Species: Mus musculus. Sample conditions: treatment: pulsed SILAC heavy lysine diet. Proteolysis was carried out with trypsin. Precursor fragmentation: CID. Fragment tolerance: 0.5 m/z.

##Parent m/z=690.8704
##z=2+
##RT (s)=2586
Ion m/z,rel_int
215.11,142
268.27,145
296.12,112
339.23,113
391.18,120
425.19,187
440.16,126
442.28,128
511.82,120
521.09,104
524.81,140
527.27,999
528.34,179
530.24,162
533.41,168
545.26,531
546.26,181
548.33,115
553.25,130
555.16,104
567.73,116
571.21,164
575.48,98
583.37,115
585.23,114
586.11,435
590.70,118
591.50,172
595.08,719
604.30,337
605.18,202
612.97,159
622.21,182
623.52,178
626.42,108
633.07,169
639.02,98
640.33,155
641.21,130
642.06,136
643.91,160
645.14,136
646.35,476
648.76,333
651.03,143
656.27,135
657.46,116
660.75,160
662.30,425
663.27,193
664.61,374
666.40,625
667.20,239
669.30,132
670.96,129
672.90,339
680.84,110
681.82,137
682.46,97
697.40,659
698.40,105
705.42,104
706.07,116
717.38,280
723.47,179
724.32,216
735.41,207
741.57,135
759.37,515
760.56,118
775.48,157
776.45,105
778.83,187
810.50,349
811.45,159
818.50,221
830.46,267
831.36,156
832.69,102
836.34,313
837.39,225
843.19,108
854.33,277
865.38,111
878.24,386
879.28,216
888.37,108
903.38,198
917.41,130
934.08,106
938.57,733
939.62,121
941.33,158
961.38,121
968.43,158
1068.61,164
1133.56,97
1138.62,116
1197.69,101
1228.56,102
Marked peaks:
- 215.11: a2
- 296.12: b3-H2O
- 339.23: y3
- 425.19: b4-H2O
- 440.16: y4
- 527.27: y5
- 528.34: y5 M+1
- 553.25: b5-H2O
- 571.21: b5
- 626.42: y12 2+
- 640.33: y6
- 666.40: b6-H2O
- 667.20: b6-H2O M+1
- 681.82: prec-H2O 2+
- 697.40: y7
- 698.40: y7 M+1
- 810.50: y8
- 811.45: y8 M+1
- 938.57: y9
- 939.62: y9 M+1
- 1138.62: y11
- 1228.56: b12
Best hit: ELAEQLGLSTGEK[+6.0201]
How sure: 99%
Calculated mass: 1379.7240 Da | Error: +1.7 ppm | Cleavages seen: 10 of 12 | Source protein: Eukaryotic translation initiation factor 3 subunit G (Eif3g, Q9Z1D1) | Residues: 181-193 | Taxon: Mus musculus